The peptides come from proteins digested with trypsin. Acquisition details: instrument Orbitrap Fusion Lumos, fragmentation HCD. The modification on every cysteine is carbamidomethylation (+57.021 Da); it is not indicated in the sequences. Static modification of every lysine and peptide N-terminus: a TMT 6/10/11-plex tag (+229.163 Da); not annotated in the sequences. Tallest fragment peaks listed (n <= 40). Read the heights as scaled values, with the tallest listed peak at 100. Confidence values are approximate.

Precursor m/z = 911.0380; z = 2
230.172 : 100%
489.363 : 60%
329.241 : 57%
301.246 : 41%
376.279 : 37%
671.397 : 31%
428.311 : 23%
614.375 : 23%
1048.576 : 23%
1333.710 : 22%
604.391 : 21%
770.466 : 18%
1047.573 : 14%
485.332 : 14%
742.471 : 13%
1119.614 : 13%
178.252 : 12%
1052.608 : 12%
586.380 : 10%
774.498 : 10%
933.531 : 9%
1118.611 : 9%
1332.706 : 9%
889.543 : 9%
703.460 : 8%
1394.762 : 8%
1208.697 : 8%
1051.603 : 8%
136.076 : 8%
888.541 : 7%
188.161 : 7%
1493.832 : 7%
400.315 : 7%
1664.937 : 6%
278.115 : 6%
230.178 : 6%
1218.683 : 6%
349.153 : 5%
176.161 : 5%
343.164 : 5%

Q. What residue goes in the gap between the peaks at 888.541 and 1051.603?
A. With a residue mass of 163.063, tyrosine (Y) matches the gap of 163.062.

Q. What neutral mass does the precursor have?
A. Using (m/z − 1.00728) × 2, the mass is 1820.061 Da.

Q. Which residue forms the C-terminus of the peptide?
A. K, lysine.

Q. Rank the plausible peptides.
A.
- VVGEGVYNAVDIK (99%)

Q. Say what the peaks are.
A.
376.279: y1
489.363: y2
604.391: y3
703.460: y4
774.498: y5
888.541: y6
1051.603: y7
329.241: b1
428.311: b2
485.332: b3
614.375: b4
671.397: b5
770.466: b6
933.531: b7
1047.573: b8
1118.611: b9
1332.706: b11
586.380: y3-H2O
301.246: a1
400.315: a2
742.471: a6
278.115: int YN
343.164: int VGEG
349.153: int YNA
136.076: Imm-Y
230.172: tag ion

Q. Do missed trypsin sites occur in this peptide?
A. None were missed.

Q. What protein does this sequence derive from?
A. UDP-N-acetylglucosamine 1-carboxyvinyltransferase (murA, B8FZ31), residues 282 to 294.